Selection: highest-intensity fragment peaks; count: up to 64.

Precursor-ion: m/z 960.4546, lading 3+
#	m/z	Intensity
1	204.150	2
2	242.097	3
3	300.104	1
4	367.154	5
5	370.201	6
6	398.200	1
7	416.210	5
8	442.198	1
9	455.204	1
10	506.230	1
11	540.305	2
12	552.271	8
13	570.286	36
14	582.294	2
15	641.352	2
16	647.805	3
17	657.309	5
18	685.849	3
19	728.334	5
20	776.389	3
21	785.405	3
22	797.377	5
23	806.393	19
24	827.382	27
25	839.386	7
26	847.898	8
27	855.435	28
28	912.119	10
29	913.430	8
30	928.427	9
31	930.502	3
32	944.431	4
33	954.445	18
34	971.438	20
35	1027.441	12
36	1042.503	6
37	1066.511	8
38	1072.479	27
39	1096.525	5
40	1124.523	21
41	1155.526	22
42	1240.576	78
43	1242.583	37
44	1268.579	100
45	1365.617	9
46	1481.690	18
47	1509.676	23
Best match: GSP(ox)GEAGRP(ox)GEAGLP(ox)GAKGLTGSP(ox)GSPGPDGK (long shot, 35%)
Observed mass: 2878.342 Da
Assignments: y4-H2O 398.200; y4 416.210; internal P(ox)GAKGL 540.305; y6-H2O 552.271; y6 570.286; y7 657.309; y15++ 685.849; b8 728.334; y18-H2O++ 797.377; y18++ 806.393; y9 827.382; b19-NH3++ 839.386; b19++ 847.898; precursor-H2O+++ 954.445; y11 971.438; b11 1027.441; y12 1072.479; b26++ 1155.526; a14 1240.576; y14 1242.583; b14 1268.579; y17-NH3 1481.690; b17 1509.676

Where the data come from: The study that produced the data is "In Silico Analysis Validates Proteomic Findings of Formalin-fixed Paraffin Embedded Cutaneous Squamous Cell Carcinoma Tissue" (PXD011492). Sample from Homo sapiens. Digestion was done with trypsin. Run on LTQ Orbitrap.